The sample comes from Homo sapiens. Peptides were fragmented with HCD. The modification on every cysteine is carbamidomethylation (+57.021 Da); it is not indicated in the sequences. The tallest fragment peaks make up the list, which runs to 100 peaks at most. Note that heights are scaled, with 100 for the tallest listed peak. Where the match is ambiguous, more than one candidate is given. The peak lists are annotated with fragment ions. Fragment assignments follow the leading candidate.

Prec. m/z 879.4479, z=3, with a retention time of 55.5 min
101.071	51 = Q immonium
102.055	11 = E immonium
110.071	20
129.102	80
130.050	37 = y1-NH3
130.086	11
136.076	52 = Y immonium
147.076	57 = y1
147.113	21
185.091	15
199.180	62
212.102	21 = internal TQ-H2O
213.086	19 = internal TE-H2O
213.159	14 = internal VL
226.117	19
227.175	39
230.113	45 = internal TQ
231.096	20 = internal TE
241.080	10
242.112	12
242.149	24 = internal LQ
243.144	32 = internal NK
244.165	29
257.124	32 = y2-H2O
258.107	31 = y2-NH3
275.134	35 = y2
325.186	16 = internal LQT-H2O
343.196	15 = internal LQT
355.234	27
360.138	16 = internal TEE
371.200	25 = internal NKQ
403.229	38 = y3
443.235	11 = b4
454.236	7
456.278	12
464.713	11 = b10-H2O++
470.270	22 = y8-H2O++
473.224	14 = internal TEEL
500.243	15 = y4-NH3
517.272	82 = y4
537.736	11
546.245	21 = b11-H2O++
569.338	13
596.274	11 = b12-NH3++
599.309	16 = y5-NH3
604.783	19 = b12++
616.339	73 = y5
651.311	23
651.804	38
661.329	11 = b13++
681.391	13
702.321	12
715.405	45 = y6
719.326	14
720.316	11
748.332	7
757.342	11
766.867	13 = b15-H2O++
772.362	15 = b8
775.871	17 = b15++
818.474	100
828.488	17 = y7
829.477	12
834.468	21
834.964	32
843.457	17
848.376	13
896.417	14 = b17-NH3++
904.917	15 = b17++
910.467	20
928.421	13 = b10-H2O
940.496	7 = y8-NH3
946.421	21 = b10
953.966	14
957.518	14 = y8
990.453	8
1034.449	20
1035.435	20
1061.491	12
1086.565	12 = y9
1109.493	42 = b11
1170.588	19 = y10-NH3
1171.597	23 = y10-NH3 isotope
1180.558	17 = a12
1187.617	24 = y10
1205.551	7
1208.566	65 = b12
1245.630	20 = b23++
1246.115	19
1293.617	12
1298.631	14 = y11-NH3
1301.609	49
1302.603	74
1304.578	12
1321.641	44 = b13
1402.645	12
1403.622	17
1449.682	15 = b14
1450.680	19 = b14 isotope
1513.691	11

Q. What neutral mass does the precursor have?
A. 2635.322 Da, found by subtracting 1.00728 from the m/z and multiplying the difference by 3.

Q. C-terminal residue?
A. Residue: glutamine (Q).

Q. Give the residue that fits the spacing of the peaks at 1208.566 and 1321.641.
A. The spacing of 113.075 matches leucine or isoleucine (L/I), whose residue mass is 113.084.

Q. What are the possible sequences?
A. GRTQGGSQSSYVLQTEELVVNKQQ
Estimated probability: 0.99

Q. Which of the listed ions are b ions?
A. b4, b8, b10, b11, b12, b13, b14, b15, b17 and b23.

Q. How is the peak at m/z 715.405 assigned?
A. Ion: y6. m/z: 715.405. Corresponds to the last 6 residues (VVNKQQ), charge 1+.

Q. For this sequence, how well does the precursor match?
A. Calc. m/z 879.4473, error +0.6 ppm.

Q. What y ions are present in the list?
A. y1, y2, y3, y4, y5, y6, y7, y8, y9 and y10.